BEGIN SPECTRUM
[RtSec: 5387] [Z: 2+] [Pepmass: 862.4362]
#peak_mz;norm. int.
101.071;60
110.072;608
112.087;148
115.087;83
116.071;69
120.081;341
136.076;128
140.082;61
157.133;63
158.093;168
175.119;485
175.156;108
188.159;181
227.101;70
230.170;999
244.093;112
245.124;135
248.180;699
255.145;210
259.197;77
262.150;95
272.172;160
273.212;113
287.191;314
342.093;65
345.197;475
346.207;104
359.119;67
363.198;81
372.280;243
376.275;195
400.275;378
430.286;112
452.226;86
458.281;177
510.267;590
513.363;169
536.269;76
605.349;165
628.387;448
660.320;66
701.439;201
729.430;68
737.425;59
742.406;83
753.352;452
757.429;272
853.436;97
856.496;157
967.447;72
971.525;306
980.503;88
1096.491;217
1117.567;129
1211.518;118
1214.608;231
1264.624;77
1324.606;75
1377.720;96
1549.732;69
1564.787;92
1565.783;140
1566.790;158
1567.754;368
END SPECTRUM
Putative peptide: (tmt)-GLIDEVDQDFTSR
Certainty: 0.99
Alternative assignments: none in contention
Modified residues: a TMT 6/10/11-plex tag on the N-terminus
Chemical formula: C71[13C]4H119N18[15N]O27
Theoretical neutral mass: 1722.8627 Da
Bonds covered: 11 of 12
Organism: Bos taurus
Explained peaks: 101.071 is imm(Q) | 112.087 is imm(R-NH3) | 120.081 is imm(F) | 158.093 is y1-NH3 | 175.119 is y1 | 230.170 is intact tag | 244.093 is internal DQ | 245.124 is y2-NH3 | 259.197 is a1 | 262.150 is y2 | 287.191 is b1 | 359.119 is internal DQD | 363.198 is y3 | 372.280 is a2 | 400.275 is b2 | 510.267 is y4 | 513.363 is b3 | 628.387 is b4 | 729.430 is a5 | 753.352 is y6 | 757.429 is b5 | 853.436 is precursor-H2O++ | 856.496 is b6 | 967.447 is y8 | 971.525 is b7 | 1096.491 is y9 | 1211.518 is y10 | 1214.608 is b9 | 1324.606 is y11

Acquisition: Taxonomy: Bos taurus. BCA protein assay; 35 µg protein reduced (DTT), alkylated (IAA), acetone-precipitated, trypsin-digested; TMT sixplex labelling with pooled internal standard; DDA LC-MS/MS on Q Exactive. Cleavage enzyme: trypsin. Source instrument: Q Exactive.